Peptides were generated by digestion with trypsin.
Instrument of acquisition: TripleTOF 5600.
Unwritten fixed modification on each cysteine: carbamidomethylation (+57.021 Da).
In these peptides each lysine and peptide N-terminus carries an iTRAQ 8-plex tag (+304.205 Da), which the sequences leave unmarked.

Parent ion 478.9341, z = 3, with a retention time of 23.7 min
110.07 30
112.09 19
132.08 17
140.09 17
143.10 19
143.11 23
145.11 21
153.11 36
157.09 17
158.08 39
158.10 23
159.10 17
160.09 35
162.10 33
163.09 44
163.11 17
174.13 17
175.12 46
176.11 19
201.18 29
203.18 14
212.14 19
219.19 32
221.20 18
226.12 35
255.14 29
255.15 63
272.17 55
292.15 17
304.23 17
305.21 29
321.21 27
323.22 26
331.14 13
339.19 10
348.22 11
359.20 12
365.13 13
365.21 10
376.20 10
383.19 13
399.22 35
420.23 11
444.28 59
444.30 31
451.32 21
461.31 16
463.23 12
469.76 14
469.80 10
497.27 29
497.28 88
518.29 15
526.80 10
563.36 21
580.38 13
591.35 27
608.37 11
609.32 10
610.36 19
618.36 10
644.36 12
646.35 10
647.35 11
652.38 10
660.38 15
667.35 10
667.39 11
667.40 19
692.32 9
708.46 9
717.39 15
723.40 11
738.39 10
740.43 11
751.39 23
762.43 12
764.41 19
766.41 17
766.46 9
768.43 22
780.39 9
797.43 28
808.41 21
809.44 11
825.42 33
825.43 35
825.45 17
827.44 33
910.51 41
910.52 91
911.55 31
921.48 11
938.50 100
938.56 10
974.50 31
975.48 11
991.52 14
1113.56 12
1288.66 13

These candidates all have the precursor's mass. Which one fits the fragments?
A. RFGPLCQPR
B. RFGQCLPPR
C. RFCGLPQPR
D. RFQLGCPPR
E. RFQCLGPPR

C

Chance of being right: 0.99
Fragment matches: y1 (175.12), y2 (272.17), y4 (497.28), y5 (610.36), y6 (667.39), y8 (974.50), b1 (461.31), b4 (825.43), b5 (938.50), b5 2+ (469.76), b6 2+ (518.29), b2-NH3 (591.35), b3-NH3 (751.39), b3-NH3 2+ (376.20), b4-NH3 (808.41), b5-NH3 (921.48), a2 (580.38), a3 (740.43), a4 (797.43), a5 (910.52), imm. R-NH3 (112.09), intact tag (305.21)